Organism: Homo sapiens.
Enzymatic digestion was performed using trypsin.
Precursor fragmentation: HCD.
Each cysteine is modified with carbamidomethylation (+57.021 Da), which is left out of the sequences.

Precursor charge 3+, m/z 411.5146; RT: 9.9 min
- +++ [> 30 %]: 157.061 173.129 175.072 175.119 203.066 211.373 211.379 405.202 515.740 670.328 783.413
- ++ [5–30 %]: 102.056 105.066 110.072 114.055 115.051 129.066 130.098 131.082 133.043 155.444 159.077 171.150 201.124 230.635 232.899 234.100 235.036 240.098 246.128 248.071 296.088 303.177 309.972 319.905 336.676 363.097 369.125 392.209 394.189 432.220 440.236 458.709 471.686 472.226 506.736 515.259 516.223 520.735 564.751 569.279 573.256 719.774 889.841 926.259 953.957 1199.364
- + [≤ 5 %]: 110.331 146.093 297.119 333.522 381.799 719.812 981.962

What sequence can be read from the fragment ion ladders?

The neutral mass of the precursor (m/z 411.5146, 3+) is 1231.522 Da.

y fragments, read from the C-terminus, starting with one water and one proton (19.018):
y1 175.119: +156.101 = R
y2 303.177: +128.058 = Q
y3 440.236: +137.059 = H
y4 569.279: +129.043 = E
y5 670.328: +101.049 = T
y6 783.413: +113.085 = L/I
From the final y ion to the whole peptide (MH+): 449.12 = a gap, left open

Result: [449.12]LTEHQR, incomplete where a mass is shown. L = Leu or Ile.

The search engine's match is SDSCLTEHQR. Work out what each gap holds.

The gap of 449.12 is SDSC[+57.0215], calculated 449.122.
Its calculated mass is 1231.525 Da, and the precursor gives 1231.522.

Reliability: 99%
Fragment matches: 102.056 immonium E | 110.072 immonium H | 133.043 immonium C(cam) | 175.072 a_2 | 175.119 y_1 | 203.066 b_2 | 248.071 internal SC | 303.177 y_2 | 363.097 internal DSC | 392.209 y_6++ | 440.236 y_3 | 472.226 y_7++ | 506.736 y_8-H2O++ | 515.740 y_8++ | 569.279 y_4 | 573.256 y_9++ | 670.328 y_5 | 783.413 y_6